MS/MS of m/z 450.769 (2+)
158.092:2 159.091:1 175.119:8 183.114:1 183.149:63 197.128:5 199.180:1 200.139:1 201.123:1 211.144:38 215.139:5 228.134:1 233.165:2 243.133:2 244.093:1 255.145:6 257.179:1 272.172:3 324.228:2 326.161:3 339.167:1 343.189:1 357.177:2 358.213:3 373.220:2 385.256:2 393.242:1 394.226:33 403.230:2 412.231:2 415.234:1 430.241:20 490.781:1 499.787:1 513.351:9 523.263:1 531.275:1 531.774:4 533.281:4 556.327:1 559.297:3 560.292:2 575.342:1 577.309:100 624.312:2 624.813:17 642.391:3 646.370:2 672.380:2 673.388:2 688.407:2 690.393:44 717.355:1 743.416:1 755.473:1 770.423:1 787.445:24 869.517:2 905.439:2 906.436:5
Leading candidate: IPIFGTPR, 0.99
Mods: none; Theoretical neutral mass: 899.5229 Da; Explained intensity: 78%; Bond coverage: 7 of 7; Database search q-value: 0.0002; Observed mass: 899.523 Da; Specificity: one end was not made by the enzyme; Order not fixed by the main ion series: none
Peaks accounted for:
175.119	y1
272.172	y2
373.220	y3
430.241	y4
577.309	y5
690.393	y6
787.445	y7
394.226	y7^2
211.144	b2
324.228	b3
158.092	y1-NH3
255.145	y2-NH3
412.231	y4-H2O
559.297	y5-H2O
672.380	y6-H2O
770.423	y7-NH3
183.149	a2
358.213	int PIF
415.234	int PIFG

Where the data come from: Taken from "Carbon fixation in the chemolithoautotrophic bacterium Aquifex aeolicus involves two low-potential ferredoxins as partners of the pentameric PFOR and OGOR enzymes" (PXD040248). Taxon: Aquifex aeolicus. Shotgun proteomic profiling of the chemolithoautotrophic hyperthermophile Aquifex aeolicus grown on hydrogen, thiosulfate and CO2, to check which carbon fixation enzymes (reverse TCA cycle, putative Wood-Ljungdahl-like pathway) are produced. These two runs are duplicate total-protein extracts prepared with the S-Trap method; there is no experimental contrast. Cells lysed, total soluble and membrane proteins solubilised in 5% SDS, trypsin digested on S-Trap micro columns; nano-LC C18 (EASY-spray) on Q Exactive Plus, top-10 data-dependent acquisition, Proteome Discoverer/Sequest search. Sample details: strain: VF5; material: cells; medium: SME mineral medium with thiosulfate under H2/CO2; time: late exponential phase; extract: total protein extract (5% SDS), S-Trap digestion. Proteins were subjected to digestion with trypsin. Fragment ions were generated by HCD.